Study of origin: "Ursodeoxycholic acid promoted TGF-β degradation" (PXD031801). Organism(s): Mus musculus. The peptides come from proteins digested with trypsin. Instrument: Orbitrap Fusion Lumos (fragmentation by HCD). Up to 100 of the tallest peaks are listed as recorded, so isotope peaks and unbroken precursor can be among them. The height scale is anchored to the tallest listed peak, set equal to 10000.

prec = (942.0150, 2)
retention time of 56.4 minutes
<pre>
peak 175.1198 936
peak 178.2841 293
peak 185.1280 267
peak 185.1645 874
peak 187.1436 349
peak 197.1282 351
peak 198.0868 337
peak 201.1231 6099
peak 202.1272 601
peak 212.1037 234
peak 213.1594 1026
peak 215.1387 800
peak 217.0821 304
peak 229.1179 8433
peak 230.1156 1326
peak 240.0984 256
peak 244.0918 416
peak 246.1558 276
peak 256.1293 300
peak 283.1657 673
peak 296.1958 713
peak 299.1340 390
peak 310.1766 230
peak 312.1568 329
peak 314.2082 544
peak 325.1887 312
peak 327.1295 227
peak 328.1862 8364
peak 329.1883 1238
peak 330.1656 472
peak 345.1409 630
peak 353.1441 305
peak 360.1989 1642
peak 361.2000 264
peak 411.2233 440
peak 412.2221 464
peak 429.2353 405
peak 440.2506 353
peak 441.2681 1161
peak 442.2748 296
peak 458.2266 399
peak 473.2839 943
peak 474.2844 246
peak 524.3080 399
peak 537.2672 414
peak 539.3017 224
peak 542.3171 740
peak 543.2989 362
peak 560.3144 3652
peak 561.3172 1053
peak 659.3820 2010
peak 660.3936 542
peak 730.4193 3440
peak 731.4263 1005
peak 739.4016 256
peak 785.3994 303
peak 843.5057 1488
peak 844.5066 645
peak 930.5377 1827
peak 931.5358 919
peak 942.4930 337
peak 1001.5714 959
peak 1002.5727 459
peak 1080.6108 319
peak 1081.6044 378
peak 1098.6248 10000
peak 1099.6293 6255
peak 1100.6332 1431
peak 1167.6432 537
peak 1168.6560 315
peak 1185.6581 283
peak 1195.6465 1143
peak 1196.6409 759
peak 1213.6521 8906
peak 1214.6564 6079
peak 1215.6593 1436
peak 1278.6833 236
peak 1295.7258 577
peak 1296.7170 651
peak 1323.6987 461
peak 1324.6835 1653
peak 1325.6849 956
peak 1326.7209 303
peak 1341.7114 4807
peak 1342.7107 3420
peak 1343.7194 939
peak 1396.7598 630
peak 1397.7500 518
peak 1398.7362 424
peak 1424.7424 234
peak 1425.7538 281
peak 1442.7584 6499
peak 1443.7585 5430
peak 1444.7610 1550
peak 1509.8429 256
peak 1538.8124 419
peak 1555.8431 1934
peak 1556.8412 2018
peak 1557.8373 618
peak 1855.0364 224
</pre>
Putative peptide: DIVLTQS(+27.99)PASLAVSLGQR [probable, 90%]
Intensity explained: 91%
Bond coverage: 15 of 17
Measured neutral mass: 1882.015 Da
Fragment matches:
175.12: y1
360.20: y3
473.28: y4
560.31: y5
659.38: y6
730.42: y7
843.51: y8
930.54: y9
1001.57: y10
1098.62: y11
1213.65: y12
1341.71: y13
1442.76: y14
1555.84: y15
229.12: b2
328.19: b3
441.27: b4
542.32: b5
785.40: b7
1080.61: y11-H2O
1081.60: y11-NH3
1195.65: y12-H2O
1324.68: y13-NH3
1424.74: y14-H2O
1538.81: y15-NH3
310.18: b3-H2O
524.31: b5-H2O
201.12: a2
185.13: internal LA
185.16: internal IV-CO
187.14: internal LT-CO
197.13: internal LT-H2O
212.10: internal TQ-H2O
213.16: internal IV
215.14: internal LT
230.12: internal TQ
244.09: internal QS(+27.99)
256.13: internal PAS
296.20: internal VLT-H2O
314.21: internal VLT
327.13: internal TQS(+27.99)-H2O
345.14: internal TQS(+27.99)
440.25: internal PASLA
458.23: internal LTQS(+27.99)
202.13: a2 M+1
329.19: b3 M+1
361.20: y3 M+1
442.27: b4 M+1
474.28: y4 M+1
561.32: y5 M+1
731.43: y7 M+1
844.51: y8 M+1
931.54: y9 M+1
1002.57: y10 M+1
1099.63: y11 M+1
1100.63: y11 M+2
1196.64: y12-H2O M+1
1214.66: y12 M+1
1215.66: y12 M+2
1325.68: y13-NH3 M+1
1342.71: y13 M+1
1343.72: y13 M+2
1425.75: y14-H2O M+1
1443.76: y14 M+1
1444.76: y14 M+2
1556.84: y15 M+1
1557.84: y15 M+2